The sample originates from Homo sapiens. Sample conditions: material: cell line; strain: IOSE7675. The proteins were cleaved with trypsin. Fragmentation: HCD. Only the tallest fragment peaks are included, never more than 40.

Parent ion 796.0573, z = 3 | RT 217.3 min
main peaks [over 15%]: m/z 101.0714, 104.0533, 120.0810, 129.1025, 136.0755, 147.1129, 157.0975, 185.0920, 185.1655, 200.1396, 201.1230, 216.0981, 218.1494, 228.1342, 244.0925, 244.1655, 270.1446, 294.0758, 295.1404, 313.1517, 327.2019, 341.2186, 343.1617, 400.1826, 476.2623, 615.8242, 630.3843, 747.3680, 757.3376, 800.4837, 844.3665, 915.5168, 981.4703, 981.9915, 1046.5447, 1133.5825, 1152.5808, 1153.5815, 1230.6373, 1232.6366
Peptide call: NEVEEGVSPSQPSMDGILDAIAK - 99%
Modifications: none
Formula: C100H164N26O39S
Explained intensity: 67%
Cleavages seen: 12 of 22
Protein match: Exocyst complex component 3 (EXOC3, O60645)
Position in protein: 514-536
Order not shown by the fragments: N1-E2, E4-V7, P9-Q11, G16-I17, L18-I21
Annotated peaks: 101.0714 is imm(Q) | 104.0533 is imm(M) | 129.1025 is y1-18 | 147.1129 is y1 | 157.0975 is int. GV | 185.0920 is int. SP | 200.1396 is y2-18 | 201.1230 is y2-17 | 216.0981 is a2 | 218.1494 is y2 | 244.0925 is b2 | 295.1404 is int. PSQ-18 | 313.1517 is int. PSQ | 343.1617 is b3 | 400.1826 is int. SPSQ | 615.8242 is y12^2 | 630.3843 is y6 | 757.3376 is b7 | 800.4837 is y8 | 844.3665 is b8 | 915.5168 is y9 | 1046.5447 is y10 | 1133.5825 is y11 | 1230.6373 is y12